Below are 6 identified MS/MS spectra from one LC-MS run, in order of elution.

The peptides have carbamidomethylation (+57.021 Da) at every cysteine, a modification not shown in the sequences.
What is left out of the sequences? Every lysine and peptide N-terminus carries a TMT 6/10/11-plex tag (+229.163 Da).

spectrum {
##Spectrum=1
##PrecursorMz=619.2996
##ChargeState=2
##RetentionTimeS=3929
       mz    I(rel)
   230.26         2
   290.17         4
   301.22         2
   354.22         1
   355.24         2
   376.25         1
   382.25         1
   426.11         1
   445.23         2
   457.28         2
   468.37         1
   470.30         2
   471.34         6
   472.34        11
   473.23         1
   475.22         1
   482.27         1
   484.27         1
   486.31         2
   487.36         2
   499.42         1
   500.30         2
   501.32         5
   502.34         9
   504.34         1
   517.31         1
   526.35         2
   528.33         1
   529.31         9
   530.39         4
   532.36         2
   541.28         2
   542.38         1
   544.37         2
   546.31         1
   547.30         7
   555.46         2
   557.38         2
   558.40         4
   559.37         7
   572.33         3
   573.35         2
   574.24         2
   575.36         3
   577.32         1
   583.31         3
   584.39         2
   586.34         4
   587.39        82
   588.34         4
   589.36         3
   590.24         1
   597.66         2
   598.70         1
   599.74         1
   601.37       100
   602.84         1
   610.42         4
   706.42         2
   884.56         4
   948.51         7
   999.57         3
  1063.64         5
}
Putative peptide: AM(+15.99)EELEDR - 90%
Modifications: oxidation on M2 | Theoretical neutral mass: 1236.5859 Da | Error: -1.0 ppm | Residues whose order the peaks leave open: A1-E6
Fragment assignments:
mz,ion
290.17,y2
948.51,b6
1063.64,b7
559.37,b3-H2O
610.42,precursor-H2O++

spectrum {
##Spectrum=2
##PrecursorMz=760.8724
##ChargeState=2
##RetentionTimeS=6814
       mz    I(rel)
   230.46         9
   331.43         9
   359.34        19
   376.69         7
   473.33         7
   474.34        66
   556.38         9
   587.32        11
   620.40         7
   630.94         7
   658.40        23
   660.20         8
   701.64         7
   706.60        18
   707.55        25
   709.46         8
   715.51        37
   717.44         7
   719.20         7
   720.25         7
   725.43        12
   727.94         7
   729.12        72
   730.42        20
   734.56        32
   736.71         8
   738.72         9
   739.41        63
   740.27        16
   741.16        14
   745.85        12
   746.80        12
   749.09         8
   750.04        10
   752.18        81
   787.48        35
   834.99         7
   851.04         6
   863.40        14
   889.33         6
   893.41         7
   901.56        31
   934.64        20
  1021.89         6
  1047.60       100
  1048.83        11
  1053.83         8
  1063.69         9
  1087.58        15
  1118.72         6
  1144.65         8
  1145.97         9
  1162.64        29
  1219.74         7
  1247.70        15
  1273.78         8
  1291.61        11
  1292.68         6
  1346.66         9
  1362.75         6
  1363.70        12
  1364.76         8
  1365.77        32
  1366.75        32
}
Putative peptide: EDLAENWCVR - 99%
Modifications: only the fixed ones | Theoretical neutral mass: 1519.7292 Da | Error: +0.7 ppm | Residues whose order the peaks leave open: none
Fragment assignments:
mz,ion
620.40,y4
734.56,y5
863.40,y6
934.64,y7
1047.60,y8
1162.64,y9
359.34,b1
474.34,b2
587.32,b3
658.40,b4
787.48,b5
901.56,b6
1087.58,b7
1247.70,b8
1346.66,b9
717.44,y5-NH3
1144.65,y9-H2O
331.43,a1
1219.74,a8
752.18,precursor-H2O++

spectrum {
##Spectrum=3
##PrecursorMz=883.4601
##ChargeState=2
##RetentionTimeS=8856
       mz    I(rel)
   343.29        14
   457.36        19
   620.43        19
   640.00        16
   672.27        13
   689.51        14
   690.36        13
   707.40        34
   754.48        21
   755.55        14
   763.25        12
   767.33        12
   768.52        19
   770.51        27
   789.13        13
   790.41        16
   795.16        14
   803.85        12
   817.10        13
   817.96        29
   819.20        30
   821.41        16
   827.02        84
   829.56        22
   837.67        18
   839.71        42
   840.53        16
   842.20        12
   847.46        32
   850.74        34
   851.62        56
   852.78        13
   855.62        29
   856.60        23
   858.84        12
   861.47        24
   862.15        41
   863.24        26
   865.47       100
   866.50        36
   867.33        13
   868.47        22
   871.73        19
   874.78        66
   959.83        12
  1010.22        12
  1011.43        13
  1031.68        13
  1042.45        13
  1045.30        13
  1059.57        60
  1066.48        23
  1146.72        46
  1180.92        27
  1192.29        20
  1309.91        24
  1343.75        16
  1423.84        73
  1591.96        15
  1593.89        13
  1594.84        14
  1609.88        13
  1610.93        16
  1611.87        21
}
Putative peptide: INYSPYVNYFTR - 99%
Modifications: only the fixed ones | Theoretical neutral mass: 1764.9038 Da | Error: +1.0 ppm | Residues whose order the peaks leave open: P5-N8, F10-T11
Fragment assignments:
mz,ion
1059.57,y8
1146.72,y9
1309.91,y10
1423.84,y11
343.29,b1
457.36,b2
620.43,b3
707.40,b4
1180.92,b8
1343.75,b9
1591.96,b11
689.51,b4-H2O
874.78,precursor-H2O++

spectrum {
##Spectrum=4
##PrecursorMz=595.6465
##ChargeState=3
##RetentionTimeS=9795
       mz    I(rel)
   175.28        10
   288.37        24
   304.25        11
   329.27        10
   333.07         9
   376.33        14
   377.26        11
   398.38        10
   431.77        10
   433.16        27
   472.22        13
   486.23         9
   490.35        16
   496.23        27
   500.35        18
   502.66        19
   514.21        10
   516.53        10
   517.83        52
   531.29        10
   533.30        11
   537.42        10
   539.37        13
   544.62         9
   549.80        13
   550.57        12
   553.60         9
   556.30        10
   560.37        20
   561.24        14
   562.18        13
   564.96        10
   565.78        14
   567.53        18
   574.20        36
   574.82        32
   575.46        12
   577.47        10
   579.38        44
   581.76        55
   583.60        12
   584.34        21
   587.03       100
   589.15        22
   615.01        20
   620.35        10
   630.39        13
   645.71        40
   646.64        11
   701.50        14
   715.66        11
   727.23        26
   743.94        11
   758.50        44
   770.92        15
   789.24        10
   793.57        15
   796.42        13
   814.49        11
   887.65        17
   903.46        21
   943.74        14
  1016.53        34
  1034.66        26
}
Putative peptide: DM(+15.99)GLSLQWLYSAR - 90%
Modifications: oxidation on M2 | Theoretical neutral mass: 1783.9130 Da | Error: +2.6 ppm | Residues whose order the peaks leave open: D1-L6, S11-A12
Fragment assignments:
mz,ion
175.28,y1
333.07,y3
496.23,y4
398.38,y6++
431.77,b6++
589.15,b8++
645.71,b9++
531.29,b3-H2O

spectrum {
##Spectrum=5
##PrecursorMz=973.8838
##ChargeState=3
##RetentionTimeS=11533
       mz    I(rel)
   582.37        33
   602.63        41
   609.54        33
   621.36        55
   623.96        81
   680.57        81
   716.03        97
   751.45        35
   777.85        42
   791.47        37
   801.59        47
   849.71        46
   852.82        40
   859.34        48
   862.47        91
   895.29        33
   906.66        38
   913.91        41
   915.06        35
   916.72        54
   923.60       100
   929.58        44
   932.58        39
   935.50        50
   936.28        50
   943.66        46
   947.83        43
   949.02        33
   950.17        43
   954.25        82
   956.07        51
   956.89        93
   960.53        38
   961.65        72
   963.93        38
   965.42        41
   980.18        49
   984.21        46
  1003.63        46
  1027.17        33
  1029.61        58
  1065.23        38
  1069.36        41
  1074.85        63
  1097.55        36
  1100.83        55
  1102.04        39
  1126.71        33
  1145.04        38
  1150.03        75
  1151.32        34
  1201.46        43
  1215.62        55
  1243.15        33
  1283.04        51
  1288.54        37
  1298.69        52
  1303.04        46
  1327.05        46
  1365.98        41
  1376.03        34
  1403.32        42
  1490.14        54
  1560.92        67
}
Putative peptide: LRPGLAAGPALIANGDELVAAVWPYR - 99%
Modifications: only the fixed ones | Theoretical neutral mass: 2918.6333 Da | Error: -1.3 ppm | Residues whose order the peaks leave open: L1-P9, A10-I12, W23-R26
Fragment assignments:
mz,ion
621.36,y4
791.47,y6
862.47,y7
961.65,y8
1074.85,y9
1376.03,y12
1560.92,y14
929.58,y17++
716.03,b13++
801.59,b15++
859.34,b16++
923.60,b17++
980.18,b18++
1029.61,b19++
1065.23,b20++
1100.83,b21++
943.66,y8-H2O

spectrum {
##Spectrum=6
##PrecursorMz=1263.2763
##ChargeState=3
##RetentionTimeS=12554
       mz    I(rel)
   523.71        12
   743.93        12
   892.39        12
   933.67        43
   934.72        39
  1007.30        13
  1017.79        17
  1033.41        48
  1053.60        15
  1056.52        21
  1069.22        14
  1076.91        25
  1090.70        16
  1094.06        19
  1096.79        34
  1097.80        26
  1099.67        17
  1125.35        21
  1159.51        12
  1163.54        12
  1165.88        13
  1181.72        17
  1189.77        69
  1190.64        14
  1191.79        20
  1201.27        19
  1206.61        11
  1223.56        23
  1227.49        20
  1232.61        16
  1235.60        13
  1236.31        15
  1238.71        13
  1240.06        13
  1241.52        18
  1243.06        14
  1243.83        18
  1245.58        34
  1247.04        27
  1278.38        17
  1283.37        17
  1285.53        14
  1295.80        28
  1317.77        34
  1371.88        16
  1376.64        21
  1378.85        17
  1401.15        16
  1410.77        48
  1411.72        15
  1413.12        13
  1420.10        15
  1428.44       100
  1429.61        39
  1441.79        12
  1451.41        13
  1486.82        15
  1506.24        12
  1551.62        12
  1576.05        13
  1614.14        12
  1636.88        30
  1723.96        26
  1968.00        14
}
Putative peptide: EIADFDIFDDPESPFSTFNFQYPNQAFK - 90%
Modifications: only the fixed ones | Theoretical neutral mass: 3786.8136 Da | Error: -1.7 ppm | Residues whose order the peaks leave open: E1-D9, P11-E12, P14-F15, S16-N19, F20-Q21, P23-K28
Fragment assignments:
mz,ion
933.67,y6
1096.79,y7
1371.88,y9
1033.41,y15++
1076.91,y16++
1189.77,y18++
1295.80,b9
1410.77,b10
1636.88,b12
1723.96,b13
1968.00,b15
1428.44,b22++
1097.80,y7 13C
1411.72,b10 13C

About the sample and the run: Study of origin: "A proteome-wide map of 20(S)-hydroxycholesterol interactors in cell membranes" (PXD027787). Organism of origin: Mus musculus. Sample conditions: strain: NIH3T3; material: cell lysate; extract: biotinylated 20(S)-hydroxycholesterol probe pulldown; method: TMT10plex labelling, real-time search. The digesting enzyme was trypsin. Method used for fragmentation: CID. Fragment tolerance: 0.5 m/z.